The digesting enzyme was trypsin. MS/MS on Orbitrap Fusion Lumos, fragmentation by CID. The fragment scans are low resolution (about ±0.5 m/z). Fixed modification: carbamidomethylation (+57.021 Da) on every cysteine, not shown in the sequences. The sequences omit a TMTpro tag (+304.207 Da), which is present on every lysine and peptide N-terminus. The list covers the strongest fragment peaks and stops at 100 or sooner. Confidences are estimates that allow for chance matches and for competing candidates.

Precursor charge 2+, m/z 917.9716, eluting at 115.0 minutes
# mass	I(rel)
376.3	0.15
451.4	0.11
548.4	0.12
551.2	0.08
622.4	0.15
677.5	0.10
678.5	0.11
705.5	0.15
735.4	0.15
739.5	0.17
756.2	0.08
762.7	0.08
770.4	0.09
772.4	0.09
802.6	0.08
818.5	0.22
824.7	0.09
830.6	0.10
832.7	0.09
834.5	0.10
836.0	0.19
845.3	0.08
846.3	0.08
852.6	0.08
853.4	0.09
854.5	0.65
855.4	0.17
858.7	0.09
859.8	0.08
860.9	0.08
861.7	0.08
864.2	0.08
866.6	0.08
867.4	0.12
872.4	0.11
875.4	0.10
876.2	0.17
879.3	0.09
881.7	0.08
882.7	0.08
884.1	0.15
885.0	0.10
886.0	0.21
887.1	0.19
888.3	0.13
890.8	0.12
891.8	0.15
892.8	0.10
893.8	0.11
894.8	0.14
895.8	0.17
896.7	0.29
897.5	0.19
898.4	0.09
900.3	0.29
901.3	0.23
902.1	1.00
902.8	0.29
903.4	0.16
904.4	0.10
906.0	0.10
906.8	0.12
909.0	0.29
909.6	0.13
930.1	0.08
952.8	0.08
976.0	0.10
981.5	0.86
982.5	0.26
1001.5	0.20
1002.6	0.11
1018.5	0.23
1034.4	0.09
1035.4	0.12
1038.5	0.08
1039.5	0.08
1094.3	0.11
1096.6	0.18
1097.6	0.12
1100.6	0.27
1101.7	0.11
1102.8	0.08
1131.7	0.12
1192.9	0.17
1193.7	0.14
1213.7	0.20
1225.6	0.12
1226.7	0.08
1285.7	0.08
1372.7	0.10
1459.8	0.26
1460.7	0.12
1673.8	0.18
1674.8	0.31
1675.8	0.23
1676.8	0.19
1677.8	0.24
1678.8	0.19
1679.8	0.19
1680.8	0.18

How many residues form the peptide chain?
Length: 13 residues.

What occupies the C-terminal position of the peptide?
Arginine, R.

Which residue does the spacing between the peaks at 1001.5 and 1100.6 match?
That is a gap of 99.1, so it matches valine (V) (residue mass 99.1).

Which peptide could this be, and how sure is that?
ASFEDFVISQMTR (prob. 99%)

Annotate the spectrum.
622.4 y5 | 735.4 y6 | 834.5 y7 | 981.5 y8 | 1096.6 y9 | 1225.6 y10 | 1372.7 y11 | 1459.8 y12 | 376.3 b1 | 739.5 b4 | 854.5 b5 | 1001.5 b6 | 1100.6 b7 | 1213.7 b8 | 909.0 precursor-H2O++ | 855.4 b5 isotope | 982.5 y8 isotope | 1002.6 b6 isotope | 1097.6 y9 isotope | 1101.7 b7 isotope | 1226.7 y10 isotope | 1460.7 y12 isotope

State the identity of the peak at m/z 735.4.
The m/z 735.4 peak is y6, meaning the last 6 residues (ISQMTR), charge 1+.

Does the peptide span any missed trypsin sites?
None.

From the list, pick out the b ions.
b1, b4, b5, b6, b7 and b8.

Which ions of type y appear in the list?
y5, y6, y7, y8, y9, y10, y11 and y12.